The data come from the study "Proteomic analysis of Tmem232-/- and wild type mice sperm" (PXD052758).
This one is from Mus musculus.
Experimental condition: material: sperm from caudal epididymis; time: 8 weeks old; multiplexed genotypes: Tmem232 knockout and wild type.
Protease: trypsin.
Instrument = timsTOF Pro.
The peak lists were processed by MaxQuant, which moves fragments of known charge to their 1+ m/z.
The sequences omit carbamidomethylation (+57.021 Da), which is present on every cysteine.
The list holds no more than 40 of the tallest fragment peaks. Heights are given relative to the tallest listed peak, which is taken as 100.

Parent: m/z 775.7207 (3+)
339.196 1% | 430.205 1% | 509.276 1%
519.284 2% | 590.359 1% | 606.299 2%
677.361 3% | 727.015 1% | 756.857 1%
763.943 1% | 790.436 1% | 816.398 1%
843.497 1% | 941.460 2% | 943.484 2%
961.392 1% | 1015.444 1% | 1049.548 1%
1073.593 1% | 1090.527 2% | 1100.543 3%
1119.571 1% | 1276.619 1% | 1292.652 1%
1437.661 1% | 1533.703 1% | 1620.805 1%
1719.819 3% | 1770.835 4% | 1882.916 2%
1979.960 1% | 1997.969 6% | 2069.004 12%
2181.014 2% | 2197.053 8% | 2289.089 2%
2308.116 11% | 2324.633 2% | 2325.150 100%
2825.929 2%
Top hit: KQADLEKEELAEELASSLSGR, carrying a sodium ion in place of a proton (+21.982 Da) at an undetermined site
Confidence in the match: 0.90
Close rivals: none
Species: Mus musculus
Observed mass: 2324.140 Da
Fragment ions: 519.28 [y5]; 677.36 [y7]; 790.44 [y8]; 1119.57 [y11]; 756.86 [y14++]; 1882.92 [y17]; 1997.97 [y18]; 2069.00 [y19]; 2197.05 [y20]; 1719.82 [b15]; 1979.96 [y18-H2O]; 1090.53 [y20-NH3++]; 816.40 [b14-NH3++]; 2325.15 [parent]